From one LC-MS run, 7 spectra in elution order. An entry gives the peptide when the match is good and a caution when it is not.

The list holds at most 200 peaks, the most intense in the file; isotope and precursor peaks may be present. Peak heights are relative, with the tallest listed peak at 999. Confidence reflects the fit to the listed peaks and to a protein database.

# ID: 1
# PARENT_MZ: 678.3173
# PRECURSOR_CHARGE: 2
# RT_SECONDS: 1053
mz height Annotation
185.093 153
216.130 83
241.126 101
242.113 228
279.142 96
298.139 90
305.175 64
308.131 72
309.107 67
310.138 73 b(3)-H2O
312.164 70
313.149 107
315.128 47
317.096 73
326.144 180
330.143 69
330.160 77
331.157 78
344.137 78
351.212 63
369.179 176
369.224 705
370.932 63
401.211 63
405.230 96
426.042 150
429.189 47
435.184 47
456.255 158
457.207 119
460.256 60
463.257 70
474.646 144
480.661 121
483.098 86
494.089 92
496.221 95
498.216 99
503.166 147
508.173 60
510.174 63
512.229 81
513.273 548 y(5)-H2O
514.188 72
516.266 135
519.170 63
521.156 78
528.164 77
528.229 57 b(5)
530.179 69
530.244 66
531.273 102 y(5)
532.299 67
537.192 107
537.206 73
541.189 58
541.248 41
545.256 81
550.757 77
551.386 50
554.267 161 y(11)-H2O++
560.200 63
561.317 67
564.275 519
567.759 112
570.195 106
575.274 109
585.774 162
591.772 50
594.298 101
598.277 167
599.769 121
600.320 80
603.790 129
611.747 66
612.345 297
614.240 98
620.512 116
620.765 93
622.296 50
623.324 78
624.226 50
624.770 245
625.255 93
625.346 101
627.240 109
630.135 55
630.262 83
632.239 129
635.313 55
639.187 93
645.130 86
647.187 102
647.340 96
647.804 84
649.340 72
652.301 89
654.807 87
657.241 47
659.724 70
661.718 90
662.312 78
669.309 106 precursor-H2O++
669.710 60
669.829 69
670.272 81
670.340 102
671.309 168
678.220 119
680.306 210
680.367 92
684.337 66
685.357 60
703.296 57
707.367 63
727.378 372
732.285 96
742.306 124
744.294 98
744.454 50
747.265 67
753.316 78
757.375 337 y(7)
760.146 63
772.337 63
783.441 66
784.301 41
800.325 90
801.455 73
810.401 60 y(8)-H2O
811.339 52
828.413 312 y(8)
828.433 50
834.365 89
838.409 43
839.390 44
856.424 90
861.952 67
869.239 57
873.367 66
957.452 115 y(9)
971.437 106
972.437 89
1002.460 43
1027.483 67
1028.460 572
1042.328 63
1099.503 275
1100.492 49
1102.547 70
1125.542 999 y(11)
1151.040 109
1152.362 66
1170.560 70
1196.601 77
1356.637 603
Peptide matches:
1) TEPAEAPEPESAK 90%
PTMs: none
Chemical formula: C57H90N14O24
Monoisotopic mass: 1354.6252 Da
Precursor error: -3.8 ppm
Cleavages seen: 5 of 12
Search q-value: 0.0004

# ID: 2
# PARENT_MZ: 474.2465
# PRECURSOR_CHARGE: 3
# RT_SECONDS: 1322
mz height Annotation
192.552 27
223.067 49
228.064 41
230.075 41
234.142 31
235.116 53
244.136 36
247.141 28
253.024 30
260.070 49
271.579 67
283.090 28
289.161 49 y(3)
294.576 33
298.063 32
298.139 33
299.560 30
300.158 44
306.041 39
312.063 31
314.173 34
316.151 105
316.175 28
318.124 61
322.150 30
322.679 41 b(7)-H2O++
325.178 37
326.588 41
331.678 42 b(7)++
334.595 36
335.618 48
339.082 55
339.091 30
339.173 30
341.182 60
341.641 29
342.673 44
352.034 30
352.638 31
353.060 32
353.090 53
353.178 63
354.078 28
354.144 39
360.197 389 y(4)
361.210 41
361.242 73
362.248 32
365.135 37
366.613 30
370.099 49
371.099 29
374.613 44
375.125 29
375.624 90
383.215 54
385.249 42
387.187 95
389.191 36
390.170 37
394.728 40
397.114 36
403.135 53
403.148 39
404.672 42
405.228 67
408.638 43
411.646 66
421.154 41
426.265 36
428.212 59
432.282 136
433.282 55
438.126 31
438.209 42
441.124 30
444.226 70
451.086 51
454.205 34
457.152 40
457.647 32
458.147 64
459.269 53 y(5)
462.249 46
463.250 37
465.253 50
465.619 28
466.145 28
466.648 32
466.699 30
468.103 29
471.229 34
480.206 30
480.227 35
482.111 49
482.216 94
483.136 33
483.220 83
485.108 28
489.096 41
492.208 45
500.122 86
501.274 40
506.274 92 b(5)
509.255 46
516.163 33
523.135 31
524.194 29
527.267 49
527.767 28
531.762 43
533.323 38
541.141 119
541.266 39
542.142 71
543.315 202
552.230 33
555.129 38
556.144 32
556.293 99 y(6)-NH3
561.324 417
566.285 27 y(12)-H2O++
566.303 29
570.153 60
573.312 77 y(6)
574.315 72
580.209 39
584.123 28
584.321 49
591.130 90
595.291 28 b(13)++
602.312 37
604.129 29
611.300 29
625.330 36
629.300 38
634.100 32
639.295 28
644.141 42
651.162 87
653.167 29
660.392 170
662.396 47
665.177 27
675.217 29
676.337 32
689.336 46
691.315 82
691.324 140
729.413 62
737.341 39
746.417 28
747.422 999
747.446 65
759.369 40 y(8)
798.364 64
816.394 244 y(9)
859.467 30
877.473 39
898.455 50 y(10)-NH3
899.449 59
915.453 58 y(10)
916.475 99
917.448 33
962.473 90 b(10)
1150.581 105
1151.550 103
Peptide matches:
1) TAVPHVGADNVAGGR 99%
PTMs: none
Chemical formula: C59H97N21O20
Monoisotopic mass: 1419.7219 Da
Precursor error: -3.0 ppm
Cleavages seen: 8 of 14
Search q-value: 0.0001
Further peaks fit a co-eluting peptide: AESVEALTK (2+), giving y(3) 361.242, b(4) 387.187, y(4) 432.282, y(5) 561.324, y(6) 660.392, y(7) 747.422

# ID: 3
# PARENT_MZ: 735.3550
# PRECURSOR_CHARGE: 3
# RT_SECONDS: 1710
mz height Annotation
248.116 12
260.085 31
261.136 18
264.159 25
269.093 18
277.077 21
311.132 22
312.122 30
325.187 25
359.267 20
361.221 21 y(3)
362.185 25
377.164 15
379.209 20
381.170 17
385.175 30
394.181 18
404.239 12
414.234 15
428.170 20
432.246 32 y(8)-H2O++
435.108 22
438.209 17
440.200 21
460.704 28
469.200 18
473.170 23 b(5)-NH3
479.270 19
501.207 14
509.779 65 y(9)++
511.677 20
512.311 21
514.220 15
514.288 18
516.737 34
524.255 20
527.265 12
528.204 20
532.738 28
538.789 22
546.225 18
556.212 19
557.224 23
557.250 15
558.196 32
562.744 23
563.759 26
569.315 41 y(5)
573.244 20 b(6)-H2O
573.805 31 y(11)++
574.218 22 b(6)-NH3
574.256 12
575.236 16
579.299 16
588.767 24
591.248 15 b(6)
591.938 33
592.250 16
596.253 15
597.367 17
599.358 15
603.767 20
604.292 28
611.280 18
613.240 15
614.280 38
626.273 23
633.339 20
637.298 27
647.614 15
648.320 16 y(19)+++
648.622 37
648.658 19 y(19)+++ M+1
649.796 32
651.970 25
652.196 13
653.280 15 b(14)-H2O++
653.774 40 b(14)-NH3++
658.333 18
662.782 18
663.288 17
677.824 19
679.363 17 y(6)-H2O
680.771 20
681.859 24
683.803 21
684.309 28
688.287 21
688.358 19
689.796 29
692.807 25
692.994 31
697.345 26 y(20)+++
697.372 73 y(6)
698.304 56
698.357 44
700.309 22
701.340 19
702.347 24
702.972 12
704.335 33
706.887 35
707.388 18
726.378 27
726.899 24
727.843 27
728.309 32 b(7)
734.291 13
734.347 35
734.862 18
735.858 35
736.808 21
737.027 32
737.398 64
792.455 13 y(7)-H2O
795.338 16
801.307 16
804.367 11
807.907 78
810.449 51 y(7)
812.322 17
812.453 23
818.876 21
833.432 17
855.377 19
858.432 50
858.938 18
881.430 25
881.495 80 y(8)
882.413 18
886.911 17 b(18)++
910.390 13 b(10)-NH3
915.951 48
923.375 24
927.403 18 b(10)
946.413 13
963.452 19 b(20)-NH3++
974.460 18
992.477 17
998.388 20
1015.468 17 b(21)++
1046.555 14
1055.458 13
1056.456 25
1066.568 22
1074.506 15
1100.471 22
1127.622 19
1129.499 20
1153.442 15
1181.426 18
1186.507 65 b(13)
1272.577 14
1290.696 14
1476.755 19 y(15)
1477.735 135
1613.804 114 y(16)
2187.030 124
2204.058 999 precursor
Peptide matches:
1) GGFNNTHGAAMAGHAIQHAVSR 90%
PTMs: none
Chemical formula: C92H142N34O28S
Monoisotopic mass: 2203.0454 Da
Precursor error: -1.0 ppm
Cleavages seen: 14 of 21
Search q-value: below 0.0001

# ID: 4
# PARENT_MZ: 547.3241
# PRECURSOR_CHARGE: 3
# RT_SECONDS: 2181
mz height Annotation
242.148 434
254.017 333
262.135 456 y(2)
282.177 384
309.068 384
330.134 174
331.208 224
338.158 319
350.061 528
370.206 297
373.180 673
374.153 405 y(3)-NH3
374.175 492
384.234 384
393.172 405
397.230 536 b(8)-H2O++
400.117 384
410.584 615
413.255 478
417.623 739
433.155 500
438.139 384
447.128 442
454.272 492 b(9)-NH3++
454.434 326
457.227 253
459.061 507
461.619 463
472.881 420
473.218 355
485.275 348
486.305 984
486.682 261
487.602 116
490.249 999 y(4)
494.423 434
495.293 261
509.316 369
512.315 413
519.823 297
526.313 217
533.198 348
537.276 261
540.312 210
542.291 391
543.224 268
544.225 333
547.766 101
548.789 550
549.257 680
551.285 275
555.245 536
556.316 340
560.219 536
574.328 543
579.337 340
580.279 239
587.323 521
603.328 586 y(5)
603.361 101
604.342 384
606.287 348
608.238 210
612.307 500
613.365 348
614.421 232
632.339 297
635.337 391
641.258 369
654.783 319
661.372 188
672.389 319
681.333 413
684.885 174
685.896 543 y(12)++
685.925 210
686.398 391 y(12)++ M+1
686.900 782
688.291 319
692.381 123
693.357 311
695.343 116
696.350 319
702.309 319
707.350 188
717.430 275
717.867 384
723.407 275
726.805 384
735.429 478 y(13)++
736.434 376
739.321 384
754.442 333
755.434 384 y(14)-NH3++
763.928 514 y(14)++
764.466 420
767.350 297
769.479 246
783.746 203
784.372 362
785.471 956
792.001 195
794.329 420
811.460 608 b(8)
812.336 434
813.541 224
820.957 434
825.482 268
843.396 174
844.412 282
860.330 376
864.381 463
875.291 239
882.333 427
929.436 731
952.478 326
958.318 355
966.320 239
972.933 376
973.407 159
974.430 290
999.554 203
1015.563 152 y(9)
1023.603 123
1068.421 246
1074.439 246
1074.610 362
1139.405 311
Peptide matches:
1) IGVINKGEIILVEDK 90%
PTMs: none
Chemical formula: C74H130N18O23
Monoisotopic mass: 1638.9556 Da
Precursor error: -3.1 ppm
Cleavages seen: 8 of 14
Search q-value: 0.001

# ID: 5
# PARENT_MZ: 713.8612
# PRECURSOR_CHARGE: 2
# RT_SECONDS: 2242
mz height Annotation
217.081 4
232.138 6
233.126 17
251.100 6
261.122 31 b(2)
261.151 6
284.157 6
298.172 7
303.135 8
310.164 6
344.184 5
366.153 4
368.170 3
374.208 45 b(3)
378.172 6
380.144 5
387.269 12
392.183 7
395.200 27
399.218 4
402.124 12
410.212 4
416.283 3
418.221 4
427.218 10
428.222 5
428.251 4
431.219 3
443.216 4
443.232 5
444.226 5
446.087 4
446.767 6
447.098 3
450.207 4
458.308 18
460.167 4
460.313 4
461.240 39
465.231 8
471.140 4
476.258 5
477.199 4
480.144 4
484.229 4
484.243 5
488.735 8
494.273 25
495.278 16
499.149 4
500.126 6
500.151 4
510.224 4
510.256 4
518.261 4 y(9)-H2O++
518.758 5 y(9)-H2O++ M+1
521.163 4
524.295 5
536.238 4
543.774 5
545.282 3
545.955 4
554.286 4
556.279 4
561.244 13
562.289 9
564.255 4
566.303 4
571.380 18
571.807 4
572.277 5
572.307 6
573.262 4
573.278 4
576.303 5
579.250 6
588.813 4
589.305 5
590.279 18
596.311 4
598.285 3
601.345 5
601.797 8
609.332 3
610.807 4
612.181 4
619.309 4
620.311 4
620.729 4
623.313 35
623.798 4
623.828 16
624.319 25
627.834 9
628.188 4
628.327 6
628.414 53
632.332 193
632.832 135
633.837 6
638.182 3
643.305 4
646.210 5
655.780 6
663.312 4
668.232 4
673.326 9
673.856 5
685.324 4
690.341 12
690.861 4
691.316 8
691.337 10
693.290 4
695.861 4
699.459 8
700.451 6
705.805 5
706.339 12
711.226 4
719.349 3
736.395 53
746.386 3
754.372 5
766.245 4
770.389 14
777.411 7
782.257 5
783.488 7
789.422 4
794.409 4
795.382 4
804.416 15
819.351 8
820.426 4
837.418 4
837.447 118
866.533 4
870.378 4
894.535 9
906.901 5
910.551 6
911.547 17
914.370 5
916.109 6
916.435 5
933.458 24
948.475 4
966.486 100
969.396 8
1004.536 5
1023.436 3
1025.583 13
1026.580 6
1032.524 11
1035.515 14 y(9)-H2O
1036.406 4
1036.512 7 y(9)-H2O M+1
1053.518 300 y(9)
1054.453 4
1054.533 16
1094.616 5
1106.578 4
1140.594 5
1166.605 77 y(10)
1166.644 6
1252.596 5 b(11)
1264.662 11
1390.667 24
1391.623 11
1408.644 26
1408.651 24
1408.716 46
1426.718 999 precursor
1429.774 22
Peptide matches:
1) M[+15.9949]LLNNVDHADLR 60%
2) another sequence or form 40%

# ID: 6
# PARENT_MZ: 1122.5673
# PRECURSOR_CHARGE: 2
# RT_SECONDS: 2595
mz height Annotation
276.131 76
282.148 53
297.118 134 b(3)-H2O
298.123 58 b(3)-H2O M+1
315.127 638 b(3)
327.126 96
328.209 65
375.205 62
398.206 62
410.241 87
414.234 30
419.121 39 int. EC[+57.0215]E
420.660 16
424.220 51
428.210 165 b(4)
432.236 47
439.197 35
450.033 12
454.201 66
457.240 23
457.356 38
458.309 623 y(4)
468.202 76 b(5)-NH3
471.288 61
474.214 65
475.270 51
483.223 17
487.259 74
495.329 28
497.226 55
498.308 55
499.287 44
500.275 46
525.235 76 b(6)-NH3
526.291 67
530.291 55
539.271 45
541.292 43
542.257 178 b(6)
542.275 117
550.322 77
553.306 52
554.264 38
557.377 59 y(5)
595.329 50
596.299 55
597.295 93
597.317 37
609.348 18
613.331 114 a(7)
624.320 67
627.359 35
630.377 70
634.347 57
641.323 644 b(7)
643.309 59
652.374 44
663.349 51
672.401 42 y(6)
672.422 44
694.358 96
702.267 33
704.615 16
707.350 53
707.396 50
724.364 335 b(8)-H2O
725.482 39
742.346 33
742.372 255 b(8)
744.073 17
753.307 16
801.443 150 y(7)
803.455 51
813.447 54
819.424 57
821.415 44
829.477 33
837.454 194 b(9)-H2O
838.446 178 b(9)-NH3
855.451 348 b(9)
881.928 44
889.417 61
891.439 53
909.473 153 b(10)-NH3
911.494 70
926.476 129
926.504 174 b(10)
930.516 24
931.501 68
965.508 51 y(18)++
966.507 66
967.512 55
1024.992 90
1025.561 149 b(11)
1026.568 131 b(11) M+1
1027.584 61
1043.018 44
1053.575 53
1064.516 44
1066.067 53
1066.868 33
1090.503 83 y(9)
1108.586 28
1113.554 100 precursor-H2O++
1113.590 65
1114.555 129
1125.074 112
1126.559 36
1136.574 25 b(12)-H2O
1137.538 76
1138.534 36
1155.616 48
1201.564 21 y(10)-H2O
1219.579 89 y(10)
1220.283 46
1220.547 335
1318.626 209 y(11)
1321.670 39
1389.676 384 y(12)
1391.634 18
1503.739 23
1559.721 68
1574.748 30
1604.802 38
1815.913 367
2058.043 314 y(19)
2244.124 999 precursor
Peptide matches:
1) DAQLGGVTLAVEC[+57.0215]EEDVGLIR 99%
PTMs: carbamidomethylation on C13
Chemical formula: C94H158N26O35S
Monoisotopic mass: 2243.1104 Da
Precursor error: +4.3 ppm
Cleavages seen: 14 of 20
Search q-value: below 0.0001

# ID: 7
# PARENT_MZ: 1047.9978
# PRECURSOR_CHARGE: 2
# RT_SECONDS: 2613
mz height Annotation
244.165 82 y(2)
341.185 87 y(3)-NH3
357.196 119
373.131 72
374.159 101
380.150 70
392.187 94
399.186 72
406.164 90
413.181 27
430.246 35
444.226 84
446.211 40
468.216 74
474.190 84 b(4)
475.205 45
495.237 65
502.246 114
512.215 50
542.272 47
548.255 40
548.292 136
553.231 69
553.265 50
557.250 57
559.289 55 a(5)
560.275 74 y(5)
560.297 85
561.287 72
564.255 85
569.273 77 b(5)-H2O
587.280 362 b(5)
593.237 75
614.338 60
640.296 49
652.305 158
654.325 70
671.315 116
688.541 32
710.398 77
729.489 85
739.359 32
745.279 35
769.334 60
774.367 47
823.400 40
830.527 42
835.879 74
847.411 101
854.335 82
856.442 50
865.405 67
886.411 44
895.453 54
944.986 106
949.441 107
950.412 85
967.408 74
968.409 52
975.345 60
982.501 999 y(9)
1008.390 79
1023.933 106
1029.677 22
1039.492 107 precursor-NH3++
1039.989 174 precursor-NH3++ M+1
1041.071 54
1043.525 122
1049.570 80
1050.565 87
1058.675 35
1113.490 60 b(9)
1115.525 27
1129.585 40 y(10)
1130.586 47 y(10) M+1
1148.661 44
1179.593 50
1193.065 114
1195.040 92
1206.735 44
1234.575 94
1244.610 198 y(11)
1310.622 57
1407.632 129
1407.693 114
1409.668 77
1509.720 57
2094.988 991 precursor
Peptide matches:
1) TEGWITYDFPPEVMANPK 90%
PTMs: none
Chemical formula: C97H139N21O29S
Monoisotopic mass: 2093.9768 Da
Precursor error: +2.0 ppm
Cleavages seen: 7 of 17
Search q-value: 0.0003

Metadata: The material is from Caulobacter vibrioides NA1000. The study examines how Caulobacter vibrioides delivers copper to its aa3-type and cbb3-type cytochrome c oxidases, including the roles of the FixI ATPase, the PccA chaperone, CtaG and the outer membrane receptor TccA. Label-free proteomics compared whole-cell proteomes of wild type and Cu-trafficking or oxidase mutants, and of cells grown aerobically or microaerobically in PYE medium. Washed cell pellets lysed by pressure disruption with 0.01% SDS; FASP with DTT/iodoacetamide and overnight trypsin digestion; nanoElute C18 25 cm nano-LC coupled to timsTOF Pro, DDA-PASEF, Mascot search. Conditions of this sample: strain: NA1000; material: whole cells. Proteins were digested with trypsin. Instrument for these spectra: timsTOF Pro.